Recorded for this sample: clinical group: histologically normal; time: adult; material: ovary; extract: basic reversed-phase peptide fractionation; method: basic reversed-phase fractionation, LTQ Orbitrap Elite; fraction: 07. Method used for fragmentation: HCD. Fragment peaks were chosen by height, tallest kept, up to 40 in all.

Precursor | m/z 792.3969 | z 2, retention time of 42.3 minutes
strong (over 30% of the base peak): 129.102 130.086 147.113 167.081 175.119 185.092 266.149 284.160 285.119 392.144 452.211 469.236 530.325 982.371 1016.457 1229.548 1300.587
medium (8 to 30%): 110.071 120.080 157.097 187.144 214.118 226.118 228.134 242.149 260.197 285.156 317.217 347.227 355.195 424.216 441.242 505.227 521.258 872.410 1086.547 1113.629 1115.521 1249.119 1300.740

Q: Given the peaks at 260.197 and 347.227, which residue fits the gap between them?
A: Observed difference: 87.030. Matching residue: serine (S). Residue mass: 87.032.

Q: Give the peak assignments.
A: 110.071 (H immonium), 129.102 (y1-18), 130.086 (y1-17), 147.113 (y1), 157.097 (a2), 167.081 (b2-18), 185.092 (b2), 214.118 (internal NV), 260.197 (y2), 266.149 (b3-18), 284.160 (b3), 285.156 (internal VAN), 347.227 (y3), 355.195 (b4), 441.242 (a5), 452.211 (b5-17), 469.236 (b5), 505.227 (b10(2+))

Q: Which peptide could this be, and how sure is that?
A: PSVANVGSHC[Carbamidomethyl]DLSLK
Chance of being right: 99%
Alternatives: none

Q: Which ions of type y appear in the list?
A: y1, y2 and y3.

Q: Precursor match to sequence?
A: Error +1.2 ppm vs. calculated m/z 792.3959.

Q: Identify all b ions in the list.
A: b2, b3, b4, b5 and b10.